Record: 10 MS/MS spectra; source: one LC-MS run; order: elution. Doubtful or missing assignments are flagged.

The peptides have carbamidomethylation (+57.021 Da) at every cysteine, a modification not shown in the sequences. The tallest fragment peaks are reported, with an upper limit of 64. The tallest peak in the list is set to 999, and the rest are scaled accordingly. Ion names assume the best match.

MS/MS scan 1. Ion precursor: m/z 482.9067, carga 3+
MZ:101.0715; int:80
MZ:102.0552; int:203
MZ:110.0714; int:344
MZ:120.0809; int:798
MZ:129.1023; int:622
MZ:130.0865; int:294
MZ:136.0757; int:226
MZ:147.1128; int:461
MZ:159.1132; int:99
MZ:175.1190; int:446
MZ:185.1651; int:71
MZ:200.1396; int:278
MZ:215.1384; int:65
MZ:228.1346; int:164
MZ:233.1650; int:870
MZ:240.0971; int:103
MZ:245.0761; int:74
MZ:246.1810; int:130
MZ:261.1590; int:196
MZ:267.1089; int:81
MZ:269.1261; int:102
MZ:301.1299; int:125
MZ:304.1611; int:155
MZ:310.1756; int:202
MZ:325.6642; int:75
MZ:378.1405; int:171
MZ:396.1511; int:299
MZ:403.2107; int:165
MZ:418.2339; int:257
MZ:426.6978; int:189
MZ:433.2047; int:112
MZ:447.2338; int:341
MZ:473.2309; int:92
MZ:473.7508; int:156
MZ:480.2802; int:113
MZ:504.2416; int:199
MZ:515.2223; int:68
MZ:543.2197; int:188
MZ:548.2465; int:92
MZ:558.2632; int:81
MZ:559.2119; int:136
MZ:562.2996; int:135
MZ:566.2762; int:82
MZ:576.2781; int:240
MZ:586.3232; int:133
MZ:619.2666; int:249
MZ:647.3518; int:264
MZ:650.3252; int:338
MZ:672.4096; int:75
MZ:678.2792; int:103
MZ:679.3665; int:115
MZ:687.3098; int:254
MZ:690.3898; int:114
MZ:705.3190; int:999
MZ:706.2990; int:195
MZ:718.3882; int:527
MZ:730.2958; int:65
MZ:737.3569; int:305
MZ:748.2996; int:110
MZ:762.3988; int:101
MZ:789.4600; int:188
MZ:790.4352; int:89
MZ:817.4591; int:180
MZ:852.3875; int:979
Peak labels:
- 175.1190: y1
- 304.1611: y2
- 433.2047: y3
- 504.2416: y4
- 619.2666: y5
- 586.3232: b5
- 301.1299: y5-18^2+
- 730.2958: y6-18
- 101.0715: imm. Q
- 102.0552: imm. E
Candidates, best first:
* KVQTELEDAEER, probability 90%
Share of listed intensity explained: 12%
Neutral mass: 1445.698 Da

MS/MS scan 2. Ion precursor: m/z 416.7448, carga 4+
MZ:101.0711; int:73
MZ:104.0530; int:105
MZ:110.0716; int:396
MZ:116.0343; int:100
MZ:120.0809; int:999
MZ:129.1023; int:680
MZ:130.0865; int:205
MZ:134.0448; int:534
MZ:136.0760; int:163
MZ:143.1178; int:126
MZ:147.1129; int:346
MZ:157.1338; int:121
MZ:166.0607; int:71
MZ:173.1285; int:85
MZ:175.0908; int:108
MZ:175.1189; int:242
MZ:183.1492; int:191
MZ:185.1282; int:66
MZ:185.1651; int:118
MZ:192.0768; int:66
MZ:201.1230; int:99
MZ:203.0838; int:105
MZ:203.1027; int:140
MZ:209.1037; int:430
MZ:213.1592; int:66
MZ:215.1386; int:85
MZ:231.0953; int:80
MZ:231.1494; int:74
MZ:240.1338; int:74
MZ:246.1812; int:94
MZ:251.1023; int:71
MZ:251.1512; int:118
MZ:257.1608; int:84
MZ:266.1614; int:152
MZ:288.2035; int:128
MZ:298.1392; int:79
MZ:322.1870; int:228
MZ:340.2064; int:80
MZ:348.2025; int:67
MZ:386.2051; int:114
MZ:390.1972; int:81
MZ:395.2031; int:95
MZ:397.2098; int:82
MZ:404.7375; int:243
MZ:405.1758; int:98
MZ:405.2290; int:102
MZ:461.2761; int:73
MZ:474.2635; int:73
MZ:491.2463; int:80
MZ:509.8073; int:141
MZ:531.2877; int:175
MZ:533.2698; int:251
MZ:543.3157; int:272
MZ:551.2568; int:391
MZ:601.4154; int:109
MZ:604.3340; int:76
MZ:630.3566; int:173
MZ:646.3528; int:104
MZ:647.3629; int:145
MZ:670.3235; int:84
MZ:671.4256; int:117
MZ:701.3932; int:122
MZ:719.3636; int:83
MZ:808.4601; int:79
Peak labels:
- 147.1129: y1
- 246.1812: y2
- 543.3157: y5
- 808.4601: y7
- 404.7375: y7^2+
- 461.2761: y8^2+
- 509.8073: y9^2+
- 340.2064: y9^3+
- 257.1608: b2
- 386.2051: b3
- 533.2698: b4
- 646.3528: b5
- 129.1023: y1-18
- 130.0865: y1-17
- 240.1338: b2-17
- 120.0809: b2-18^2+
- 701.3932: b12-17^2+
- 298.1392: PEA internal
- 348.2025: PLH internal
- 397.2098: PEAV internal
- 405.1758: QEF internal
- 101.0711: imm. Q
- 110.0716: imm. H
Candidates, best first:
* KQEFLPLHKPEAVK, probability 99%
Share of listed intensity explained: 46%
Neutral mass: 1662.950 Da

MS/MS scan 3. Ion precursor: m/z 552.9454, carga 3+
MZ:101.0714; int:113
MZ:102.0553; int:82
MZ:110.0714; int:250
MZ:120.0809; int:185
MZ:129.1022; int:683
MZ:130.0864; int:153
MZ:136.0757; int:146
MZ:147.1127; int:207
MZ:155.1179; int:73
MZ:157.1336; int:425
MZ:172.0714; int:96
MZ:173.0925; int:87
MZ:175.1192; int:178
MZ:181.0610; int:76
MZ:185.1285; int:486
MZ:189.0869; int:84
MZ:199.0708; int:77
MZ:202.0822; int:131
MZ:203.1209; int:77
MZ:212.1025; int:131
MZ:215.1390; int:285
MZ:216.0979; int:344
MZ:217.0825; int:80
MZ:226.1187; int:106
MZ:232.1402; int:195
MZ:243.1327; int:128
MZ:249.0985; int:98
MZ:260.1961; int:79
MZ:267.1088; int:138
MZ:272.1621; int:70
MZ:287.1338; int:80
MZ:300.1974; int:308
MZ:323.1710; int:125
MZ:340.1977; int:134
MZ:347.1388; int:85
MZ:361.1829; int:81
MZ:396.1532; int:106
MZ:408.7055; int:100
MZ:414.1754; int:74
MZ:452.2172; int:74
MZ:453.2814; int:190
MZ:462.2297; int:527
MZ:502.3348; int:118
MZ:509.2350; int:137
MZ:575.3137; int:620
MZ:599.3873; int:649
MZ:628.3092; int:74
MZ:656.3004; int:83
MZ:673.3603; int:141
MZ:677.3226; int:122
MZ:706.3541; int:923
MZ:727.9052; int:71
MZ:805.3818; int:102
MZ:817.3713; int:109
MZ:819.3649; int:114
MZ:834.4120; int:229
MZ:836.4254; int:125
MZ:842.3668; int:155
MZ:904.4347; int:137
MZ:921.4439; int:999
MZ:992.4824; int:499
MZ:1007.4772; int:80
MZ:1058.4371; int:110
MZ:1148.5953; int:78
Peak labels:
- 147.1127: y1
- 260.1961: y2
- 502.3348: y4
- 599.3873: y5
- 300.1974: y5^2+
- 1148.5953: y10
- 243.1327: b2
- 509.2350: b4
- 656.3004: b5
- 842.3668: b7
- 1058.4371: b9
- 129.1022: y1-18
- 130.0864: y1-17
- 215.1390: a2
- 628.3092: a5
- 340.1977: PNK internal
- 396.1532: EEH internal
- 414.1754: EHF internal
- 453.2814: PNKL internal
- 102.0553: imm. E
- 110.0714: imm. H
- 120.0809: imm. F
Candidates, best first:
* LEEHFADTDPNKLK, probability 99%
Share of listed intensity explained: 33%
Neutral mass: 1655.814 Da
Likely interfering peptide: IASQMITEGR, 2+, precursor 553.29. Ions: y1 175.1192, b2 185.1285, y2 232.1402, b3 272.1621, y3 361.1829, y4 462.2297, y5 575.3137, y6 706.3541, y7 834.4120, y8 921.4439, y9 992.4824

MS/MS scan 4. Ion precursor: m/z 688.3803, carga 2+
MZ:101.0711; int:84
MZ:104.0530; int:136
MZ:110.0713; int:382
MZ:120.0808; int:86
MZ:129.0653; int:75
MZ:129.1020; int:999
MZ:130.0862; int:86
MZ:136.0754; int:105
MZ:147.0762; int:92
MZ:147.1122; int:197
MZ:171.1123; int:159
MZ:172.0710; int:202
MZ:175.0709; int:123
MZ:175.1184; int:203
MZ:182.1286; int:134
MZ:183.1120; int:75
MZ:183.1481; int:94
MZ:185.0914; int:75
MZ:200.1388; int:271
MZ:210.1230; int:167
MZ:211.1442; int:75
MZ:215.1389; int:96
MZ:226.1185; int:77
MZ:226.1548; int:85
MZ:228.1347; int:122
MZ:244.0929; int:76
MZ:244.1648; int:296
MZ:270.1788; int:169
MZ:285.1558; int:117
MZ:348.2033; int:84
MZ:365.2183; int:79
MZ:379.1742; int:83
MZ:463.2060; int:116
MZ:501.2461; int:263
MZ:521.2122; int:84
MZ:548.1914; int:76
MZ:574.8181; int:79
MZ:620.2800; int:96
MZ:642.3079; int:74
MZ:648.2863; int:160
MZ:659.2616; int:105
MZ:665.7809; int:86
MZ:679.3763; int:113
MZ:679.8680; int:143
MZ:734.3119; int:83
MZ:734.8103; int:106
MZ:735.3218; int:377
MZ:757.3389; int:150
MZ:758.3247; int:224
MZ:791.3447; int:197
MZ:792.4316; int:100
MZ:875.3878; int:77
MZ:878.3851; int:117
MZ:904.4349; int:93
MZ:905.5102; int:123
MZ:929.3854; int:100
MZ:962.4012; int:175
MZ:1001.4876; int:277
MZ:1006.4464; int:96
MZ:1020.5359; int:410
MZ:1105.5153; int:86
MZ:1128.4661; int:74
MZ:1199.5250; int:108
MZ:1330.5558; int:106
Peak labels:
- 147.1122: y1
- 365.2183: y3
- 1020.5359: y10
- 574.8181: y11^2+
- 228.1347: b2
- 129.1020: y1-18
- 130.0862: y1-17
- 210.1230: b2-18
- 101.0711: a1
- 200.1388: a2
- 679.3763: p-18^2+
- 679.8680: p-17^2+
- 120.0808: imm. F
Candidates, best first:
* QVKPSSVAVDAFK, probability 90%
Share of listed intensity explained: 30%
Neutral mass: 1374.746 Da
Likely interfering peptide: NGLTPLHMAAQGDHVDCAR, 3+, precursor 688.32. Ions: b2 172.0710, y1 175.1184, b3 285.1558, y4 521.2122, y5 620.2800, y6 757.3389, y8 929.3854, y11 1199.5250, y12 1330.5558

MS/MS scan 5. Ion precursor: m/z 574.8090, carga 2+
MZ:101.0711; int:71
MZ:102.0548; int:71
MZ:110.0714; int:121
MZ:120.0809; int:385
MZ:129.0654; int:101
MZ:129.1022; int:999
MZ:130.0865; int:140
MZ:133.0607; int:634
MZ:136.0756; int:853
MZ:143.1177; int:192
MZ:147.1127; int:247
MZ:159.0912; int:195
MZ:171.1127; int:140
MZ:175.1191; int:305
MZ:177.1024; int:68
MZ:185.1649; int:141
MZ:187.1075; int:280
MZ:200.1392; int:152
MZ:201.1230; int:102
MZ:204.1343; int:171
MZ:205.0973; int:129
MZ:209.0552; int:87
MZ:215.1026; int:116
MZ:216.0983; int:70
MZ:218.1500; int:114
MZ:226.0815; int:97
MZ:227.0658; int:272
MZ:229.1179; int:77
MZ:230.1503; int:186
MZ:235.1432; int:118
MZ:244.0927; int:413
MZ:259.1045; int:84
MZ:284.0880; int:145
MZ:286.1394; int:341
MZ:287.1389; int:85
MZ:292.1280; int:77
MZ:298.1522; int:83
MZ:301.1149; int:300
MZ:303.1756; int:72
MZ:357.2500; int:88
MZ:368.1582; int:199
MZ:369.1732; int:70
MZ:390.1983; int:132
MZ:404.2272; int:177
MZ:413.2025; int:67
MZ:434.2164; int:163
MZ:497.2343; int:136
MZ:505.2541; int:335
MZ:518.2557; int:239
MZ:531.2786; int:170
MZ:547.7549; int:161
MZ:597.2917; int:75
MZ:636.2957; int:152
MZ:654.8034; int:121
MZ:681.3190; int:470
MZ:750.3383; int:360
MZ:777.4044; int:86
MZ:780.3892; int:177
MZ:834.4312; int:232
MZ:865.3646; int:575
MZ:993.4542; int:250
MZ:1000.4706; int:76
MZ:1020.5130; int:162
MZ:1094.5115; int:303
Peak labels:
- 147.1127: y1
- 218.1500: y2
- 404.2272: y3
- 834.4312: y7
- 1020.5130: y8
- 129.1022: y1-18
- 130.0865: y1-17
- 200.1392: y2-18
- 201.1230: y2-17
- 298.1522: b2-17
- 102.0548: imm. E
- 159.0912: imm. W
Candidates, best first:
* KWSETIWAK, probability 90%
Share of listed intensity explained: 20%
Neutral mass: 1147.603 Da
Likely interfering peptide: DQGIDVTKDNMAMQR, 3+, precursor 574.60. Ions: y1 175.1191, b2 244.0927, b3 301.1149, y2 303.1756, y3 434.2164, y4 505.2541, y5 636.2957, y6 750.3383, y7 865.3646, y8 993.4542, y9 1094.5115

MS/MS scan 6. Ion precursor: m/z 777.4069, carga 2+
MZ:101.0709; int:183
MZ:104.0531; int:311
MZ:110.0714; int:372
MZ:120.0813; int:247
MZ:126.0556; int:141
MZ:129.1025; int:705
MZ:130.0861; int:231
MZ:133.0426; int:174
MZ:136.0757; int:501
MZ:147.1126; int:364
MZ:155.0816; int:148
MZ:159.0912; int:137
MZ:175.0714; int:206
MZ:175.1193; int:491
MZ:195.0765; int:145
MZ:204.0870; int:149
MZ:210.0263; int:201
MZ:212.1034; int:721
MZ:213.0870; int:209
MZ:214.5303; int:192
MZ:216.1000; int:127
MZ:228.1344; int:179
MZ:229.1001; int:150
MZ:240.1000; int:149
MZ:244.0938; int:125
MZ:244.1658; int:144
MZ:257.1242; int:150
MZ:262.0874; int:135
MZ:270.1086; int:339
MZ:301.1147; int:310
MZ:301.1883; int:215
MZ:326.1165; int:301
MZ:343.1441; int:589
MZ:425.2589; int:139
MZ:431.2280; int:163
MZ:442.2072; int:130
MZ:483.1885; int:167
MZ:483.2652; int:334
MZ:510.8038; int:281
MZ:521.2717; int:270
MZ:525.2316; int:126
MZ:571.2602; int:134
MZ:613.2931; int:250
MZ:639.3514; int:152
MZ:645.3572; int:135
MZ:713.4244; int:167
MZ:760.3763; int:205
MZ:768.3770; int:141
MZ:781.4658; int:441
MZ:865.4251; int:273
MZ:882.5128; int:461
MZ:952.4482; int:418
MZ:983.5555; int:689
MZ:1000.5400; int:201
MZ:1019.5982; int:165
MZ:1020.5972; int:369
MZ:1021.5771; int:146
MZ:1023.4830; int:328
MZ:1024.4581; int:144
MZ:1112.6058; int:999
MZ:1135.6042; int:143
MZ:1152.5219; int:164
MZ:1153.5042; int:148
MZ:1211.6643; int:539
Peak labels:
- 175.1193: y1
- 425.2589: y3
- 781.4658: y7
- 882.5128: y8
- 983.5555: y9
- 1112.6058: y10
- 1211.6643: y11
- 212.1034: b2
- 343.1441: b3
- 442.2072: b4
- 571.2602: b5
- 195.0765: b2-17
- 326.1165: b3-17
- 104.0531: imm. M
- 110.0714: imm. H
Candidates, best first:
* NPMVETTGTVVHLR, probability 99%
Share of listed intensity explained: 38%
Neutral mass: 1552.799 Da

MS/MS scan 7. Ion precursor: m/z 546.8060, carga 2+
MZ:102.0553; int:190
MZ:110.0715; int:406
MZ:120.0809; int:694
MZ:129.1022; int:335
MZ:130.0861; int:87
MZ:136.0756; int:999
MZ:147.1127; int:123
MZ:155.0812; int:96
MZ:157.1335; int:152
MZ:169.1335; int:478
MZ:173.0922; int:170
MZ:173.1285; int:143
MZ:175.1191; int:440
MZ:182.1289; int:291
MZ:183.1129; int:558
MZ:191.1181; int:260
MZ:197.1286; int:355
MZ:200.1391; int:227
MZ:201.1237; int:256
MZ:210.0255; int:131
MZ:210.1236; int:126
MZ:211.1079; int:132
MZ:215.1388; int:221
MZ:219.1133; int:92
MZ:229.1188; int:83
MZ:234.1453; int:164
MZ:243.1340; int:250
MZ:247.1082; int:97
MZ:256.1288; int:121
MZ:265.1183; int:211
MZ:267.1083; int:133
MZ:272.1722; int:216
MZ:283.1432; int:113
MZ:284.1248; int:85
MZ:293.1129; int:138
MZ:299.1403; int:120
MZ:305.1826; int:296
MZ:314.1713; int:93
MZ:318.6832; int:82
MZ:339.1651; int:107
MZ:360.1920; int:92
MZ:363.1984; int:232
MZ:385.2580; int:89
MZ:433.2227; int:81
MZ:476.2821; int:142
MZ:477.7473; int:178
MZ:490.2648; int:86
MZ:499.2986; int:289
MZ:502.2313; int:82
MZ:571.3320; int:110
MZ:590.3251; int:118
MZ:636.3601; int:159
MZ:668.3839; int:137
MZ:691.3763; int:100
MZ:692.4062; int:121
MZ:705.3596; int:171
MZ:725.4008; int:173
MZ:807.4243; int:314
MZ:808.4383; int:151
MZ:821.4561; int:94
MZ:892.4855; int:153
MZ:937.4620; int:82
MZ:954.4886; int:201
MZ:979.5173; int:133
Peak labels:
- 175.1191: y1
- 692.4062: y5
- 821.4561: y6
- 892.4855: y7
- 979.5173: y8
- 490.2648: y8^2+
- 201.1237: b2
- 183.1129: b2-18
- 173.1285: a2
- 102.0553: imm. E
- 120.0809: imm. F
Candidates, best first:
* LSAEEFLKR, probability 98%
Share of listed intensity explained: 22%
Neutral mass: 1091.597 Da

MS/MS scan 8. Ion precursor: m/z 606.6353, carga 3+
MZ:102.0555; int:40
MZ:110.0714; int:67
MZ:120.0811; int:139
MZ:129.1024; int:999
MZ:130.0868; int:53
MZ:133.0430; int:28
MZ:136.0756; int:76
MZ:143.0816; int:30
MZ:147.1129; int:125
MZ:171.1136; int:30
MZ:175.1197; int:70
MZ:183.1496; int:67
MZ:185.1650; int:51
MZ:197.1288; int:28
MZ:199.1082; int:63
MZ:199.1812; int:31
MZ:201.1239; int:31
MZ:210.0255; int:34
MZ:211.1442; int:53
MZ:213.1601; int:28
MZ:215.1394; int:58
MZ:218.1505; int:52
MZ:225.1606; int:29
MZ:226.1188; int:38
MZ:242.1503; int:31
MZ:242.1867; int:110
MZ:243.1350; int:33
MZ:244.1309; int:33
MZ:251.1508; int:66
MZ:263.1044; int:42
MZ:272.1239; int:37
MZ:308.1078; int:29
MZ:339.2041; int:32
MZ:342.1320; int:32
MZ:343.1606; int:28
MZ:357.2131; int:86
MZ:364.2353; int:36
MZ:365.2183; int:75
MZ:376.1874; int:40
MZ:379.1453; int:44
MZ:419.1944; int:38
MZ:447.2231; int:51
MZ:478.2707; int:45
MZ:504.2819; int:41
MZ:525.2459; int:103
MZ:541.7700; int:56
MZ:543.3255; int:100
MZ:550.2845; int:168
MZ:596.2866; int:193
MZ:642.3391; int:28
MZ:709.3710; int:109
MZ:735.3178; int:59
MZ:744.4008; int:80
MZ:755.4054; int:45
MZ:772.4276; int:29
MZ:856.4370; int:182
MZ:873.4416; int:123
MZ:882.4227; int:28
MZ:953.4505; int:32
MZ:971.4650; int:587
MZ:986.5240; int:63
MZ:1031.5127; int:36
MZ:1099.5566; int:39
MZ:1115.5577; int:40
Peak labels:
- 175.1197: y1
- 543.3255: y5
- 744.4008: y7
- 873.4416: y8
- 986.5240: y9
- 735.3178: b7
- 102.0555: imm. E
Candidates, best first:
* M[Oxidation]MLGATNPLESNPGTIR, probability 55%
* MM[Oxidation]LGATNPLESNPGTIR, probability 35%
The site of the modification is ambiguous.
Neutral mass: 1816.884 Da

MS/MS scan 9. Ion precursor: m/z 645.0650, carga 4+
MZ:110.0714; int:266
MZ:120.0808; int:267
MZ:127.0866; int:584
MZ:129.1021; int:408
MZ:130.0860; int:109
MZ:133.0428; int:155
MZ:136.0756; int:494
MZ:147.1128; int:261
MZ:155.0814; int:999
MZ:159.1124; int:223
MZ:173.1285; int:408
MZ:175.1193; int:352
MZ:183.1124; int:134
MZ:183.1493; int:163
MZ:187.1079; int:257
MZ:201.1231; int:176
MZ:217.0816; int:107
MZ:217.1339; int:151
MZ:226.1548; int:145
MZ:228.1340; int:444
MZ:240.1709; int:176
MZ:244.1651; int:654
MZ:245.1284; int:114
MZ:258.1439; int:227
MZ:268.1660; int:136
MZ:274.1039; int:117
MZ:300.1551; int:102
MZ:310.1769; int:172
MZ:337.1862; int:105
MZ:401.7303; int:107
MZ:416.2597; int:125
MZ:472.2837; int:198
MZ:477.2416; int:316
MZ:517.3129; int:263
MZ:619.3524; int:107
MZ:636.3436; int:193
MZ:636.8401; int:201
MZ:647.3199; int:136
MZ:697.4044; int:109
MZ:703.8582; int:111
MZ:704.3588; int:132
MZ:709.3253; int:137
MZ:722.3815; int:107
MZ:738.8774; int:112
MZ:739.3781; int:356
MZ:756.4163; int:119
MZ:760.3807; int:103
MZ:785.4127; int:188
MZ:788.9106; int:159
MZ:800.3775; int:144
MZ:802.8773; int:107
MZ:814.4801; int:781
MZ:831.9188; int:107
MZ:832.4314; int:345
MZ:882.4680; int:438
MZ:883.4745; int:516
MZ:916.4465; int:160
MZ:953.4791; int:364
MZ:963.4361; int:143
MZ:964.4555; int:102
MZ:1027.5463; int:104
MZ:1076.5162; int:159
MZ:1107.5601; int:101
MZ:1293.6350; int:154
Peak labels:
- 175.1193: y1
- 472.2837: y4
- 619.3524: y5
- 310.1769: y5^2+
- 756.4163: y6
- 916.4465: y7
- 709.3253: y11^2+
- 517.3129: b5
- 228.1340: y4-17^2+
- 739.3781: y6-17
- 697.4044: b7-18
- 110.0714: imm. H
- 120.0808: imm. F
- 133.0428: imm. C(cam)
Candidates, best first:
* KGIAFPTCVSVNNCICHFSPLR, probability 90%
Share of listed intensity explained: 21%
Neutral mass: 2576.231 Da

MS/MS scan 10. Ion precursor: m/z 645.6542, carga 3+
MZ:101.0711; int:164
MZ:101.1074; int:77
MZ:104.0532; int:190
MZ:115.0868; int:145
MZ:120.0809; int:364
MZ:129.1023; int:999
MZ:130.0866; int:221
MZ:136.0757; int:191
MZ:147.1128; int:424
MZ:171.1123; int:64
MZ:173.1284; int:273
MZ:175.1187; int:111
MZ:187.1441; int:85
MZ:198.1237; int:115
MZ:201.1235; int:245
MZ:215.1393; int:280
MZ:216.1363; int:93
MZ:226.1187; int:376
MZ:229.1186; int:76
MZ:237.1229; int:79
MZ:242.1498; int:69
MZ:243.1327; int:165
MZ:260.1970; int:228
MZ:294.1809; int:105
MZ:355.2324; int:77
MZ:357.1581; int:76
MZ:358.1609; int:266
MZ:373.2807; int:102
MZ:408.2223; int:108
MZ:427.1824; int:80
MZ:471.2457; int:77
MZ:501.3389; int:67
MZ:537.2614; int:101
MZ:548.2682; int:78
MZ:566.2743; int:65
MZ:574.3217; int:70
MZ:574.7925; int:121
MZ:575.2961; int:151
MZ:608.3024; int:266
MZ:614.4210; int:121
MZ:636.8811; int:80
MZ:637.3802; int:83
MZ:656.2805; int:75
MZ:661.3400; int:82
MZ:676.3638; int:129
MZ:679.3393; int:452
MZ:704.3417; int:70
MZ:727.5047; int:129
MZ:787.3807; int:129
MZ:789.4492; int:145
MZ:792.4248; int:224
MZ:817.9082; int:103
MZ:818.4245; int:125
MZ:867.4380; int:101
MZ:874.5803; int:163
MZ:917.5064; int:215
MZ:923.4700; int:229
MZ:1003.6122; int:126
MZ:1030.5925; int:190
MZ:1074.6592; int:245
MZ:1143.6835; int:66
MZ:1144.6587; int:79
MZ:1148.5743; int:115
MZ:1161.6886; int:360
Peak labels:
- 147.1128: y1
- 294.1809: y2
- 408.2223: y3
- 537.2614: y4
- 608.3024: y5
- 679.3393: y6
- 792.4248: y7
- 923.4700: y8
- 1148.5743: y10
- 574.7925: y10^2+
- 243.1327: b2
- 358.1609: b3
- 471.2457: b4
- 787.3807: b7
- 129.1023: y1-18
- 130.0866: y1-17
- 566.2743: y10-17^2+
- 215.1393: a2
- 357.1581: PQM internal
- 101.0711: imm. Q
- 101.1074: imm. K
- 104.0532: imm. M
- 120.0809: imm. F
- 575.2961: y10^2+ isotope
Candidates, best first:
* IEDLSQTPQMLAAENFK, probability 99%
Share of listed intensity explained: 50%
Neutral mass: 1933.941 Da
Likely interfering peptide: KSAEFLLQLLK, 2+, precursor 645.40. Ions: y2 260.1970, y3 373.2807, y4 501.3389, y5 614.4210, b6 676.3638, y6 727.5047, b7 789.4492, y7 874.5803, b8 917.5064, y8 1003.6122, b9 1030.5925, y9 1074.6592, y10 1161.6886

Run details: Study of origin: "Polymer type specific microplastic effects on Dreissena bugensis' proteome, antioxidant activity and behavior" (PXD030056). The sample was sourced from Dreissena rostriformis bugensis. Experimental condition: material: digestive gland. Proteins were proteolysed with trypsin. Instrument | Q Exactive HF-X.